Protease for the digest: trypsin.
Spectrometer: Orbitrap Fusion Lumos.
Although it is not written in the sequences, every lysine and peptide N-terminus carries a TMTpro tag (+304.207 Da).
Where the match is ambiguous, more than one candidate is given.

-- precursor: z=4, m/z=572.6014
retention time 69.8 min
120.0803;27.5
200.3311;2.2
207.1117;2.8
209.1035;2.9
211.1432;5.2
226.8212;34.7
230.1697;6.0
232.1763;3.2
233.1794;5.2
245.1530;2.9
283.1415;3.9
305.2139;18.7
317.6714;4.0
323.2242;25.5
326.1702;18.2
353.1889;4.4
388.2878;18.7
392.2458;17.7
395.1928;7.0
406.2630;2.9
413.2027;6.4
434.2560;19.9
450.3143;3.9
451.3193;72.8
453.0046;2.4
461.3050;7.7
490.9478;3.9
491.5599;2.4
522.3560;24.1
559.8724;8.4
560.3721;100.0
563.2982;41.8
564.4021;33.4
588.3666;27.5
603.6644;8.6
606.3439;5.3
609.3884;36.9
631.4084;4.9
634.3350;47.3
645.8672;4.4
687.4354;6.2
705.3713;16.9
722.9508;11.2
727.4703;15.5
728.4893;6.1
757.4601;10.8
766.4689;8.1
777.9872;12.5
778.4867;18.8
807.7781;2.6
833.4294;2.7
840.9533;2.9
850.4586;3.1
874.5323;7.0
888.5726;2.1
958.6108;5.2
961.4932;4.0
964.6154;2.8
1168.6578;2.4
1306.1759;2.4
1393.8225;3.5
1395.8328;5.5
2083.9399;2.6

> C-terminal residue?
Lysine [K].

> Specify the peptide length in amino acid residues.
Peptide length = 13 residues.

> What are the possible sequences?
SPVVKPLDSFSAK
Probability correct: 0.99
Alternatives: none found

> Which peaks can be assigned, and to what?
560.3721	b5 2+
451.3193	y1
609.3884	y3
120.0803	imm(F)
588.3666	b3
522.3560	y2
305.2139	cleaved tag
326.1702	internal PLD
392.2458	b1
722.9508	b8 2+
757.4601	b9-H2O 2+
766.4689	b9 2+
461.3050	a2
413.2027	internal PLDS
687.4354	b4
211.1432	internal PL
1168.6578	y8

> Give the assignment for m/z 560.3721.
The identity of the m/z 560.3721 peak is b5 2+: the first 5 residues (SPVVK), charge 2+.

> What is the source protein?
Predicted Zn-dependent protease (Bd0700, Q6MPY8), residues 106 to 118.

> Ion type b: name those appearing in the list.
b1, b3, b4, b5, b8 and b9.